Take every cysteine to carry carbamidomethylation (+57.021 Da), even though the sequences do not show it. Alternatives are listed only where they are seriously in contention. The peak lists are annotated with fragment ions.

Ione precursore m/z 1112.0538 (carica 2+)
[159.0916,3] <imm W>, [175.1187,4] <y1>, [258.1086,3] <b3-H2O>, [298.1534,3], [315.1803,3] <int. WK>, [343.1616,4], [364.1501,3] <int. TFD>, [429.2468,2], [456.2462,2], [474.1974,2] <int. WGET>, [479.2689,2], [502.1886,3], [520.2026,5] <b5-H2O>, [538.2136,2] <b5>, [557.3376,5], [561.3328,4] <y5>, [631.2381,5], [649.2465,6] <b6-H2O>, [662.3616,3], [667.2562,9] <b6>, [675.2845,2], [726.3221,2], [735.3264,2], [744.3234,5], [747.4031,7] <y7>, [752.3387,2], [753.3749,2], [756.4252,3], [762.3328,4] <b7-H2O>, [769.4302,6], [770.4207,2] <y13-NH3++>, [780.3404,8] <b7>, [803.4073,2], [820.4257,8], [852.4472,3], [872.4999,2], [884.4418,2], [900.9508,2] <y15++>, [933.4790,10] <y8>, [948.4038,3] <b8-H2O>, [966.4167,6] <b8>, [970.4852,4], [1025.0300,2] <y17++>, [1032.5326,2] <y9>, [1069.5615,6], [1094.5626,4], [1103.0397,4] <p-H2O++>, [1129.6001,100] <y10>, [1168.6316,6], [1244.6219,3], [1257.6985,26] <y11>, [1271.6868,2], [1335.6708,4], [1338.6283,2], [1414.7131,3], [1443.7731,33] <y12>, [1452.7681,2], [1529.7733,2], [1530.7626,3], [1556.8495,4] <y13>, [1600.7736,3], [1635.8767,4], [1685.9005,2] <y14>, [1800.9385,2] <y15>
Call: SSTFDEIWKPVWGETATIR [near certain, 99%]
Formula: C102H151N25O31 | Calculated monoisotopic mass: 2222.1008 Da | Protein match: Alpha-glucosidase (susB, D8DXY7) | Residues: 88-106 | Organism: Segatella baroniae | Neutral mass: 2222.093 Da

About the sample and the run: The origin of the sample is Segatella baroniae B14. The proteins underwent trypsin digestion. Acquisition details: instrument Q Exactive HF, fragmentation HCD.